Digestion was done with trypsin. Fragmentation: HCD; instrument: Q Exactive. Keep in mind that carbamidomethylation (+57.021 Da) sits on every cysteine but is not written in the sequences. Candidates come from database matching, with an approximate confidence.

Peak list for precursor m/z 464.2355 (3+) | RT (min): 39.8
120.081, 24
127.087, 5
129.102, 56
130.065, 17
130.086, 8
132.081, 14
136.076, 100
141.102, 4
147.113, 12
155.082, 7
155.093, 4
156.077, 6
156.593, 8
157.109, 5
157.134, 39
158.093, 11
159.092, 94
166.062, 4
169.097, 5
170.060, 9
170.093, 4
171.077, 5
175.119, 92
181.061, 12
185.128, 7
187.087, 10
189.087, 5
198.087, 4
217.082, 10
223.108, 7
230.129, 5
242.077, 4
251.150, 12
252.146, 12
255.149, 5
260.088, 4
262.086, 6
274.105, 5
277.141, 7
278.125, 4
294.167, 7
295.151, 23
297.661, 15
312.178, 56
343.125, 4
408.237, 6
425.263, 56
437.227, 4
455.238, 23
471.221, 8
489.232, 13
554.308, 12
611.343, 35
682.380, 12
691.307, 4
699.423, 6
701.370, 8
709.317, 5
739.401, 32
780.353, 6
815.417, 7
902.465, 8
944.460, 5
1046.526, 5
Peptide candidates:
#1 KTDGSYGAWLHR	0.99
Theoretical neutral mass: 1389.6789 Da
Error: +4.1 ppm
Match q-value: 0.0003
Fragment assignments:
imm. Y: 136.076
y2++: 156.593
y1-H2O: 157.109
y1-NH3: 158.093
imm. W: 159.092
y1: 175.119
int. TD-CO: 189.087
int. TD: 217.082
int. DGS-H2O: 242.077
int. LH: 251.150
int. DGS: 260.088
int. TDG: 274.105
y2-H2O: 294.167
y2-NH3: 295.151
y4-NH3++: 297.661
y2: 312.178
y3-NH3: 408.237
y3: 425.263
int. WLH: 437.227
b5-H2O: 471.221
b5: 489.232
y4: 611.343
y5: 682.380
b7-H2O: 691.307
b7: 709.317
y6: 739.401
b8: 780.353
y7: 902.465
y9: 1046.526